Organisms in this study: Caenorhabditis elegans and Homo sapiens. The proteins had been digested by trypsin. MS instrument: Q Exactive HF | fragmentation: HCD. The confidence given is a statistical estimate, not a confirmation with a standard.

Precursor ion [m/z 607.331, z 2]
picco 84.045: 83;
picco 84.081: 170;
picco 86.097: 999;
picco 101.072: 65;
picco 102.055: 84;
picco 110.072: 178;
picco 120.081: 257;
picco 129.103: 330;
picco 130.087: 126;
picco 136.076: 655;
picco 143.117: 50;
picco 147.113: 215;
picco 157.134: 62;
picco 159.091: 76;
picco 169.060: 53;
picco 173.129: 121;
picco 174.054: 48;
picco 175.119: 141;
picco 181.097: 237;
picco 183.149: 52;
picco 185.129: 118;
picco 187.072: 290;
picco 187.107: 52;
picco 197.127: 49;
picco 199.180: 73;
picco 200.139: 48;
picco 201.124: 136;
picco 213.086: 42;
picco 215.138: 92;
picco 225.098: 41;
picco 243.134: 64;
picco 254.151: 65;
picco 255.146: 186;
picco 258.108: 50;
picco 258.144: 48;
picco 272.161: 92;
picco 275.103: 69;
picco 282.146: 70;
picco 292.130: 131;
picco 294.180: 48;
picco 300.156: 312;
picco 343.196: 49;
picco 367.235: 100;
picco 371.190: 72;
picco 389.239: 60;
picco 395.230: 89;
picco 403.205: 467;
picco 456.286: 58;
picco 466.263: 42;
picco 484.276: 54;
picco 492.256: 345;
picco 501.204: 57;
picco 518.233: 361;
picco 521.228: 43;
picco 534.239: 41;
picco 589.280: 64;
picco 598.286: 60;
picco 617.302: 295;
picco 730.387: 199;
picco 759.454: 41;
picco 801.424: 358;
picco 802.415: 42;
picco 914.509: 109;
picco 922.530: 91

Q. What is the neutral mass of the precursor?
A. It is 1212.647 Da, since (m/z − 1.00728) × 2 gives that value.

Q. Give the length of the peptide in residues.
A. Its length is 12 residues.

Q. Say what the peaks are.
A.
m/z 403.205: y4
m/z 518.233: y5 +N(deam)
m/z 617.302: y6 +V
m/z 730.387: y7 +L
m/z 801.424: y8 +A
m/z 914.509: y9 +I
m/z 187.072: b2 +EG
m/z 300.156: b3 +L
m/z 484.276: b5 +IA
m/z 501.204: y5-NH3
m/z 169.060: b2-H2O
m/z 282.146: b3-H2O
m/z 395.230: b4-H2O
m/z 466.263: b5-H2O
m/z 102.055: a1
m/z 272.161: a3
m/z 456.286: a5
m/z 157.134: IA-CO internal
m/z 185.129: IA internal
m/z 84.045: immonium E-H2O
m/z 86.097: immonium L/I

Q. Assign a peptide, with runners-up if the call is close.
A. EGLIALVN(deam)GNRG
Estimated confidence: 99%

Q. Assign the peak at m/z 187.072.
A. At m/z 187.072 the ion is b2, which denotes the first 2 residues (EG), charge 1+.

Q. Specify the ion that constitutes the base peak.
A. Identity of m/z 86.097: immonium L/I - the immonium ion of leucine or isoleucine.

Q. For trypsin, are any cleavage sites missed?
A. The enzyme failed to cut after R11, giving a count of 1.